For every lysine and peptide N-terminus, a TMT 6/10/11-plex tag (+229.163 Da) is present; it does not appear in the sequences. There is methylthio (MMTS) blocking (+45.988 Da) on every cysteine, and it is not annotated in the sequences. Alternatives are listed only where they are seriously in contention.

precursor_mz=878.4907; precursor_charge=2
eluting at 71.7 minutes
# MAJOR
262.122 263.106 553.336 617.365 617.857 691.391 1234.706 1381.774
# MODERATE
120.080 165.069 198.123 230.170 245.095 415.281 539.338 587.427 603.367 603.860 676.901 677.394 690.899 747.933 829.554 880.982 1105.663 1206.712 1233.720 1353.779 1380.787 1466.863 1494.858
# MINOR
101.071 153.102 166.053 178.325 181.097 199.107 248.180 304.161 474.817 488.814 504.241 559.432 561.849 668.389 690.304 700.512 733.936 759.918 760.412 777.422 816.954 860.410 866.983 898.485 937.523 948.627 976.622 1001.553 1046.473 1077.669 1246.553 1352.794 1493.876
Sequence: KIEFEQFLPM[Oxidation]
Chance of being right: 0.98
Modified residues: oxidation on M10
Molecular formula: C77[13C]8H132N14[15N]2O21S
Calculated monoisotopic mass: 1754.9683 Da
Error: -0.8 ppm
Matched intensity: 33%
Cleavages seen: 9 of 9
Protein match: Myosin light chain 1/3, skeletal muscle isoform (Myl1, P05977)
Organism: Mus musculus
Peak identities: 101.071 imm. Q, 120.080 imm. F, 166.053 y1, 199.107 y2-CH4SO, 230.170 cleaved tag, 245.095 y2-H2O, 263.106 y2, 553.336 b5(2+), 559.432 a1, 587.427 b1, 617.365 b6(2+), 690.899 b7(2+), 700.512 b2, 829.554 b3, 948.627 a4, 976.622 b4, 1077.669 a5, 1105.663 b5, 1233.720 b6, 1352.794 a7, 1380.787 b7, 1493.876 b8

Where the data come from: The sample material stems from Mus musculus. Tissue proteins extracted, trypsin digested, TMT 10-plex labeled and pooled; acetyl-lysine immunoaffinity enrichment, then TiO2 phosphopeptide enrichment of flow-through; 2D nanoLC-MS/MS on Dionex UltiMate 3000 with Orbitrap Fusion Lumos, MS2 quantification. The proteins were cleaved with trypsin. The data come from Orbitrap Fusion Lumos.